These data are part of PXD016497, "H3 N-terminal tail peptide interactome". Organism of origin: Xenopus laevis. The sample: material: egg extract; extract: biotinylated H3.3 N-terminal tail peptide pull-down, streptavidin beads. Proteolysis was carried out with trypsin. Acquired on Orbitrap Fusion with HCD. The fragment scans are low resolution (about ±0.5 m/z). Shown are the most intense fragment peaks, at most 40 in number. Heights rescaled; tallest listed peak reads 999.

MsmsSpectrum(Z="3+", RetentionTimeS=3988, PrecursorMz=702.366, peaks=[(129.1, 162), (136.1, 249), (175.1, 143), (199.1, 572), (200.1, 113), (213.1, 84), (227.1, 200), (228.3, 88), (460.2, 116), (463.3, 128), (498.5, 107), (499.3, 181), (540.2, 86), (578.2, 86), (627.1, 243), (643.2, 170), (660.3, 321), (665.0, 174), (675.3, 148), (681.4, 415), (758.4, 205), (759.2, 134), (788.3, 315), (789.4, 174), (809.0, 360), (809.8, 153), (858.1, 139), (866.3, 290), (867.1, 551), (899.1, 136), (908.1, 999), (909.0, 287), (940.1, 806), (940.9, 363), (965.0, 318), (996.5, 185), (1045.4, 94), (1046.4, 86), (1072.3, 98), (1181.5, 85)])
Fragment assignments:
ion	m/z
y1	175.1
a2	199.1
b2	227.1
y4	460.2
y8(2+)	463.3
y15(3+)	578.2
y16(3+)	627.1
y6	660.3
y17(3+)	665.0
y7	788.3
y7 isotope	789.4
y14(2+)	809.0
y15(2+)	866.3
y16(2+)	940.1
y9 or y17(2+)	996.5
Suggested sequence: LLM(+15.99)DTTFRDAHQSLLATR
Posterior probability: 99%
Mods: oxidation on M3 | Bonds covered: 9 of 17 | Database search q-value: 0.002 | Neutral mass: 2104.076 Da | Peptide ends: one end was not made by the enzyme | Residues whose order the peaks leave open: T5-A10, S13-L14, L15-T17